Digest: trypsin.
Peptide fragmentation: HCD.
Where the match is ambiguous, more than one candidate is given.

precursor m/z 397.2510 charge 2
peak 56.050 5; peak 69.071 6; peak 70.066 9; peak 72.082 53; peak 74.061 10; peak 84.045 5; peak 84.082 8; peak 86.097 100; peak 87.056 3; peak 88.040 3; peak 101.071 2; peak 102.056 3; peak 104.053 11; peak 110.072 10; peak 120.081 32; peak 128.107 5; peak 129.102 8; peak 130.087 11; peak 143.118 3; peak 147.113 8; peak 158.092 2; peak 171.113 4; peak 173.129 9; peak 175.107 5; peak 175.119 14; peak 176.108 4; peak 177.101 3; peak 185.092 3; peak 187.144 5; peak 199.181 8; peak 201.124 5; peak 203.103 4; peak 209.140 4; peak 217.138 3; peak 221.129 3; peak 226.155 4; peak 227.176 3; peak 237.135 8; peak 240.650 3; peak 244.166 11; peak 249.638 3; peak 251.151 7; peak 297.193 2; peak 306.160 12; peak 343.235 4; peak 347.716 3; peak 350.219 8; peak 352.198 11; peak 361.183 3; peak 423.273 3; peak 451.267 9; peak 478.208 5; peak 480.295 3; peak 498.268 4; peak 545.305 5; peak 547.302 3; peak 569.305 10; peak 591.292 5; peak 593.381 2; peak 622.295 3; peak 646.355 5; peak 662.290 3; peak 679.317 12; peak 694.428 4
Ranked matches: {"VTIHVPK": "high"}
Elemental formula: C37H64N10O9 | Theoretical neutral mass: 792.4858 Da | Error: +2.1 ppm | Intensity explained: 60% | Bond coverage: 6 of 6 | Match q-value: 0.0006
Assignments: y1 at 147.11, y2 at 244.17, y3 at 343.24, y4 at 480.30, y4++ at 240.65, y5 at 593.38, y5++ at 297.19, y6 at 694.43, y6++ at 347.72, b2 at 201.12, b4 at 451.27, y1-H2O at 129.10, y1-NH3 at 130.09, y2-H2O at 226.16, a2 at 173.13, a4 at 423.27, internal HV-CO at 209.14, internal HV at 237.14, internal IH at 251.15, internal IHV at 350.22, internal TIH at 352.20, imm P at 70.07, imm V at 72.08, imm T at 74.06, imm K-NH3 at 84.08, imm L/I at 86.10, imm H at 110.07